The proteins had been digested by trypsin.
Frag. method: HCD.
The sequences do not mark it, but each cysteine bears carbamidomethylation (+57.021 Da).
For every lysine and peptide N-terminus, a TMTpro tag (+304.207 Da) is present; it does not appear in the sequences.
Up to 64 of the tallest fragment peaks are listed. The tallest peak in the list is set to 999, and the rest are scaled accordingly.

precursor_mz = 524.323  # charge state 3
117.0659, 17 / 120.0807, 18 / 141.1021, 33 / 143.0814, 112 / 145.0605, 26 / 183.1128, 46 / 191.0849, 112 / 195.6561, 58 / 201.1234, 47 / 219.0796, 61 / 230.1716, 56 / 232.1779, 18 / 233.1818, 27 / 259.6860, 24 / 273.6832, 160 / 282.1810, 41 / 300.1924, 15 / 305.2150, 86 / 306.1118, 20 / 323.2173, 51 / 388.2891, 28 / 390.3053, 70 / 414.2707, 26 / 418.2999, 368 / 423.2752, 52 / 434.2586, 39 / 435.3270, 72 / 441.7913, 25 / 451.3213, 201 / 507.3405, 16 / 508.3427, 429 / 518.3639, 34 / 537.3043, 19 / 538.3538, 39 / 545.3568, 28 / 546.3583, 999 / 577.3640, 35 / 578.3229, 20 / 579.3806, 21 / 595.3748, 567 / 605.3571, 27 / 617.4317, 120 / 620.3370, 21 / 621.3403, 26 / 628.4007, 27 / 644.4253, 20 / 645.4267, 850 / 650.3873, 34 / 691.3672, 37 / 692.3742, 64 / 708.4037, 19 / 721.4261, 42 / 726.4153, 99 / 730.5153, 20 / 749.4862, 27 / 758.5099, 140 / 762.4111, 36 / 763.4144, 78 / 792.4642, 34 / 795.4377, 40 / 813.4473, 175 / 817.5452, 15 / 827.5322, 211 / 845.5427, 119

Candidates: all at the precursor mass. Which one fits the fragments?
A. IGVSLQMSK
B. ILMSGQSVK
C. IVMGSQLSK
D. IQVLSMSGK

Final answer: D, IQVLSMSGK. The matched b and y ions number 3 for A, 2 for B, 4 for C and 10 for D.

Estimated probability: 0.99
Explained peaks: 546.3583 [b2+], 645.4267 [b3+], 595.3748 [y3+], 508.3427 [y2+], 418.2999 [b1+], 827.5322 [b5-H2O+], 451.3213 [y1+], 813.4473 [y5+], 758.5099 [b4+], 617.4317 [a3+], 845.5427 [b5+], 191.0849 [internal SM-CO], 726.4153 [y4+], 305.2150 [cleaved tag], 390.3053 [a1+], 219.0796 [internal SM], 201.1234 [internal LS], 183.1128 [internal LS-H2O], 282.1810 [internal VLS-H2O], 795.4377 [y5-H2O+], 577.3640 [y3-H2O+], 518.3639 [a2+], 628.4007 [b3-NH3+], 145.0605 [internal SG], 306.1118 [internal SMS], 730.5153 [a4+], 708.4037 [y4-H2O+], 117.0659 [internal SG-CO], 817.5452 [a5+], 300.1924 [internal VLS]